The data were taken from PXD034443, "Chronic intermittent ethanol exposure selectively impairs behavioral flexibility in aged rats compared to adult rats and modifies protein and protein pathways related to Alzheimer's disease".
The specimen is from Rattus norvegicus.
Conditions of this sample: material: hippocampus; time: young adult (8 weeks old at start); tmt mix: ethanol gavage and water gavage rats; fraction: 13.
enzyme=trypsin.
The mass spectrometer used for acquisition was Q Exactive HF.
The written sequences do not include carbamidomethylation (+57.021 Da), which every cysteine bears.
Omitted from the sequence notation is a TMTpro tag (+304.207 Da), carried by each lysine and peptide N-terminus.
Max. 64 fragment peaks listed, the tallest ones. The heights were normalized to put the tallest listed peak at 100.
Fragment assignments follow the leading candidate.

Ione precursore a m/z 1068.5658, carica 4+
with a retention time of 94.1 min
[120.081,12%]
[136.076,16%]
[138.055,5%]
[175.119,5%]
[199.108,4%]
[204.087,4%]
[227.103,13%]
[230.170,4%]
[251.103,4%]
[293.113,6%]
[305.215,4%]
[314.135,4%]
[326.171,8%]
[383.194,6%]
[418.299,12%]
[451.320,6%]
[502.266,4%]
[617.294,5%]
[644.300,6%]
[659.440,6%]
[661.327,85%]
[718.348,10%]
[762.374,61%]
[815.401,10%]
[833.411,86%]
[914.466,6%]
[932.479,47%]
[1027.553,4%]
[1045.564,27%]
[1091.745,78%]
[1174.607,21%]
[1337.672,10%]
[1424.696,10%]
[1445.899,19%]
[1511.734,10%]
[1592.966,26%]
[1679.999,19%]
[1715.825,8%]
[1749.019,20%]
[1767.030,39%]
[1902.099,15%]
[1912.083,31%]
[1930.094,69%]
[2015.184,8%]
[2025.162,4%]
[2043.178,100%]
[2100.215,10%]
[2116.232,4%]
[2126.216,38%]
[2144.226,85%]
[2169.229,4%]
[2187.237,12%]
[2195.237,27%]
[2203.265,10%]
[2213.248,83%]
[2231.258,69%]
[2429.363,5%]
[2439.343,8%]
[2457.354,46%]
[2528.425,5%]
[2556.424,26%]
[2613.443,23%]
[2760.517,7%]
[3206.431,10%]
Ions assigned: y1 +R 175.119, y6 661.327, y7 +T 762.374, y8 +A 833.411, y9 +V 932.479, y10 +L 1045.564, y11 +E 1174.607, y12 +Y 1337.672, y13 +S 1424.696, y14 +S 1511.734, y16 +GF 1715.825, b1 +I 418.299, b3 +QL 659.440, b4 +K 1091.745, b7 +PEQ 1445.899, b8 +F 1592.966, b9 +S 1679.999, b10 +S 1767.030, b11 +Y 1930.094, b12 +L 2043.178, b13 +T 2144.226, b14 +S 2231.258, b16 +PE 2457.354, b17 +V 2556.424, b18 +G 2613.443, b19 +F 2760.517, y6-NH3 644.300, y8-H2O 815.401, y9-H2O 914.466, y10-H2O 1027.553, b10-H2O 1749.019, b11-H2O 1912.083, b12-H2O 2025.162, b13-H2O 2126.216, b14-H2O 2213.248, b16-H2O 2439.343, a11 1902.099, a12 2015.184, a13 2116.232, a14 2203.265, a16 2429.363, a17 2528.425, internal TP 199.108, internal PE 227.103, internal SY 251.103, internal YE 293.113, internal SPE 314.135, internal PEV 326.171, internal PEVG 383.194, internal PEVGFS 617.294, imm. F 120.081, imm. Y 136.076, tag ion 305.215
Call: IQLKPEQFSSYLTSPEVGFSSYELVATPSNTSR (prob. 0.99)
Mods: only the fixed ones
Monoisotopic mass: 4270.2295 Da
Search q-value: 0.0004
Species: Rattus norvegicus
Order taken from the database: Q2-L3, P5-Q7, P15-E16, P28-S32